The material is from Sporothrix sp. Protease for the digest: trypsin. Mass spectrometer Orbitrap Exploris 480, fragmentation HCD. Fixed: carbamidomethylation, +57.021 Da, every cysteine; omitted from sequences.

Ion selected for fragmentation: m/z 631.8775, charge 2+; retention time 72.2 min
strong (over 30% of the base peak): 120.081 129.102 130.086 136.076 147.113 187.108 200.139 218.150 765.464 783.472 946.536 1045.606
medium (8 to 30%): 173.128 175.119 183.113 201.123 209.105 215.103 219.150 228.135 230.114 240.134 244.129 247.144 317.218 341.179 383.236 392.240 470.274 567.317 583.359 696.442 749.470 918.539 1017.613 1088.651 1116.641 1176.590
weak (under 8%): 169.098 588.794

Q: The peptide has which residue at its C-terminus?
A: Lysine, K.

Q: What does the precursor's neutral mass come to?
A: 1261.740 Da, where the mass equals 2 times (m/z − 1.00728).

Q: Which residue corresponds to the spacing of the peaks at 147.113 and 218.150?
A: A residue mass of 71.037, that of alanine (A), matches the observed gap of 71.037.

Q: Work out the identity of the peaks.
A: 147.113 [y1 +K]; 218.150 [y2 +A]; 317.218 [y3 +V]; 567.317 [y5 +SY]; 470.274 [b4]; 583.359 [b5 +L]; 696.442 [b6 +I]; 783.472 [b7 +S]; 392.240 [b7²⁺]; 946.536 [b8 +Y]; 1045.606 [b9 +V]; 1116.641 [b10 +A]; 129.102 [y1-H2O]; 130.086 [y1-NH3]; 200.139 [y2-H2O]; 201.123 [y2-NH3]; 765.464 [b7-H2O]; 383.236 [b7-H2O²⁺]; 918.539 [a8]; 1017.613 [a9]; 1088.651 [a10]; 187.108 [int. VD-CO]; 215.103 [int. VD]; 136.076 [immonium Y]

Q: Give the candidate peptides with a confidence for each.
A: RVVDLISYVAK, confident

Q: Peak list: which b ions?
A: b4, b5, b6, b7, b8, b9 and b10.

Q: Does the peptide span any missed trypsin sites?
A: n = 1; after R1.

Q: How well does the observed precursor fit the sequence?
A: By calculation the m/z is 631.8770, which means an error of +0.8 ppm.

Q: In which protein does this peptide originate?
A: Glyceraldehyde-3-phosphate dehydrogenase (SEUCBS140593_008336, A0ABP0CLC3, Sporothrix eucalyptigena), residues 322 to 332; the same sequence is also encoded elsewhere (other genes: 1).